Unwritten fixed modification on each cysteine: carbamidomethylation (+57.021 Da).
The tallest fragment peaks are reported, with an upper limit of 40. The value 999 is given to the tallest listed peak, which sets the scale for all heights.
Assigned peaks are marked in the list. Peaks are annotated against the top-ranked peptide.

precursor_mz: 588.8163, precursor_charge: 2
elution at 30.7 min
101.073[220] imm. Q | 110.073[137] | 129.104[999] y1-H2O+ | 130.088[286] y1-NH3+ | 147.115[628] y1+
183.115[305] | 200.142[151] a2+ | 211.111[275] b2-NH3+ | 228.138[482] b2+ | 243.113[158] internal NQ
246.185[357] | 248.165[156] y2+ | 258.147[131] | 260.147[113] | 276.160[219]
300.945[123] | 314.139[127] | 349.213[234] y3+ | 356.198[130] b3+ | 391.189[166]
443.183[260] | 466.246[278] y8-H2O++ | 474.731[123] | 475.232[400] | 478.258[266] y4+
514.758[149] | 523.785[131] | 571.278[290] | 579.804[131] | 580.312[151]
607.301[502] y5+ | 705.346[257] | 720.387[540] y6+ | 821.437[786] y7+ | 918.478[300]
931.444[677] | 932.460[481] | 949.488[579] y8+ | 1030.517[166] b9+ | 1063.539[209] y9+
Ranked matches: {"LNQTLEETTK": "very strong"}
Error: +12.5 ppm
Bonds covered: 9 of 9
From protein: Rqc2 homolog RqcH (fbnA, A0A1D2KVW8)
Species: Brochothrix thermosphacta
Precursor neutral mass: 1175.618 Da
Stretches of unproven order: none

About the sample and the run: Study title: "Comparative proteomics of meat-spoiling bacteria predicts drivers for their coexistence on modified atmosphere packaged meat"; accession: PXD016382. Sample conditions: material: bacterial cells; medium: meat simulation medium; time: exponential growth phase. The protease used was trypsin. Instrument: Q Exactive HF-X; fragmentation: HCD.